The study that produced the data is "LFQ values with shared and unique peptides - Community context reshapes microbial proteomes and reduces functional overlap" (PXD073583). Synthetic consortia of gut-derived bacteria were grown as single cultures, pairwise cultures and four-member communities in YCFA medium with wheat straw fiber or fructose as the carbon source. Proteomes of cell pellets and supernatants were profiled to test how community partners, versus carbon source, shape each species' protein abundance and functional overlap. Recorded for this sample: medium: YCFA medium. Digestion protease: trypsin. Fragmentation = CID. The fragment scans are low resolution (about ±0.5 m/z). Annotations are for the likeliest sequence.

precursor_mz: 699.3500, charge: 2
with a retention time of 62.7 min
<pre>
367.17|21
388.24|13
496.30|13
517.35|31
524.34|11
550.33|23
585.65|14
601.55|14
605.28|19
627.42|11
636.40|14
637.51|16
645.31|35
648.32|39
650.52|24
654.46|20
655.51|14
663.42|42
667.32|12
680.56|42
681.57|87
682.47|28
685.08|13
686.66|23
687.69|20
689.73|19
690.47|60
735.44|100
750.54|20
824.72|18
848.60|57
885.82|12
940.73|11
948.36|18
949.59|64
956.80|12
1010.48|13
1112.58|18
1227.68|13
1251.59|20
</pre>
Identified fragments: 388.24: y4, 517.35: y5 +E, 648.32: y6 +M, 735.44: y7 +S, 848.60: y8 +L, 949.59: y9 +T, 1112.58: y10 +Y, 1227.68: y11 +D, 550.33: b5, 663.42: b6 +L, 750.54: b7 +S, 1010.48: b9 +ME, 1251.59: b12 +GAL, 645.31: b6-H2O, 690.47: precursor-H2O^2
Best candidate: GLDYTLSMEGALK
Conf.: 99%
Next best: none in contention
Chemical formula: C61H100N14O21S
Intensity explained: 52%
Backbone bonds with an ion: 9 of 12
From protein: Glutamine--fructose-6-phosphate aminotransferase [isomerizing] (SAMN02745229_01446, A0A1M5YFY5)
Protein positions: 471-483
Measured neutral mass: 1396.685 Da
Residues whose order the peaks leave open: G1-L2, G10-L12